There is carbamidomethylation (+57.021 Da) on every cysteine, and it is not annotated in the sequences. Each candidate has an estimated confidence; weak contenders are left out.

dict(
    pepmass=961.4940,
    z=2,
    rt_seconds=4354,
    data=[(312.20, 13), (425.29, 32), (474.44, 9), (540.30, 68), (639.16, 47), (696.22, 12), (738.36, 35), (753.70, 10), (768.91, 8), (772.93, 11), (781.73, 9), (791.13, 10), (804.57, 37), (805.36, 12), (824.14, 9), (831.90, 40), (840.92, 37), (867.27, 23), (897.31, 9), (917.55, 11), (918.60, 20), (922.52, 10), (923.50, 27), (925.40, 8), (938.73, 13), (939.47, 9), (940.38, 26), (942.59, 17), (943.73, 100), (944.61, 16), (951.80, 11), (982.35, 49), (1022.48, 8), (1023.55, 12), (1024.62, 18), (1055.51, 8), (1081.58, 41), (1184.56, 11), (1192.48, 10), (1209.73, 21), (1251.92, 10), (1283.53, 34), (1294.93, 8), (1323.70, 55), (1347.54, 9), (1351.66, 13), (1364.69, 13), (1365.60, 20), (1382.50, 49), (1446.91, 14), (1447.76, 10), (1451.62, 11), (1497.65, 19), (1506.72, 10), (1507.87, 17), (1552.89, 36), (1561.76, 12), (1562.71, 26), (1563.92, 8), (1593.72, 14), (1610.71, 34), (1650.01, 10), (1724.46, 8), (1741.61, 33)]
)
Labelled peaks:
y2 +MR[Label:13C(6)] 312.20
y3 +I 425.29
y4 +D 540.30
y5 +V 639.16
y6 +V 738.36
y7 +E 867.27
y8 +D 982.35
y9 +V 1081.58
y10 +Q 1209.73
y11 +N 1323.70
y12 +Q 1451.62
y13 +T 1552.89
y14(2+) +Q 840.92
b8 940.38
b9 +D 1055.51
b10 +E 1184.56
b11 +V 1283.53
b12 +V 1382.50
b13 +D 1497.65
b14 +I 1610.71
b15 +M 1741.61
y10-NH3 1192.48
b6-NH3 696.22
b7-NH3 824.14
b8-H2O 922.52
b8-NH3 923.50
b12-H2O 1364.69
b12-NH3 1365.60
b14-NH3 1593.72
Interpretation: LQQTQNQVDEVVDIMR[Label:13C(6)]
ID confidence: secure, 99%
Mods: a heavy SILAC label on R16 | Formula: C73[13C]6H134N24O29S | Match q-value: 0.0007 | From protein: Vesicle-associated membrane protein 3 (Vamp3, P63024) | Neutral mass: 1920.973 Da | Residues the ladder does not order: L1-Q2

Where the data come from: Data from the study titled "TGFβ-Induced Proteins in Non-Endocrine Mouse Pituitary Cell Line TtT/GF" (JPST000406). Sample organism: Mus musculus. The study asks which proteins are induced by TGFβ in the mouse pituitary cell line TtT/GF, which has folliculostellate and pericyte-like properties. SILAC was used: vehicle-treated cells in light medium were mixed with heavy-labelled cells treated with TGFβ or with the TGFβ receptor I inhibitor SB431542, in three experiments, with fractionated samples measured twice. Sample details: strain: TtT/GF; material: cultured cells; silac mix: vehicle (light) and SB431542 TGFβ receptor I inhibitor (heavy); fraction: fraction 3. The digest was prepared with trypsin. Analysis was carried out on LTQ Orbitrap. MS2 resolution: low (0.5 m/z tolerance).